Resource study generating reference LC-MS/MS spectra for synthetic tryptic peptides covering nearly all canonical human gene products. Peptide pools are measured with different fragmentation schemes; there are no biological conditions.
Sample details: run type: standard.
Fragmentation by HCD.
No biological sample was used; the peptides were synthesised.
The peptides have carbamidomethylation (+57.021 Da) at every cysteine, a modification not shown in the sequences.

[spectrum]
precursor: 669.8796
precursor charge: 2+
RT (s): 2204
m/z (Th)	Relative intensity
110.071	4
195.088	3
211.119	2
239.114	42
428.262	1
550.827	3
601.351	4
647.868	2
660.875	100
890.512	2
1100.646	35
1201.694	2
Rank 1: HTPISYVLGPVR
Confidence in the match: 0.90
Modifications: none | Formula: C62H99N17O16 | Precursor mass error: -0.7 ppm | Explained intensity: 97% | Backbone bonds with an ion: 4 of 11
Peaks accounted for:
m/z 428.262: y4
m/z 890.512: y8
m/z 1100.646: y10
m/z 550.827: y10++
m/z 1201.694: y11
m/z 601.351: y11++
m/z 239.114: b2
m/z 211.119: a2
m/z 660.875: prec-H2O++
m/z 110.071: H immonium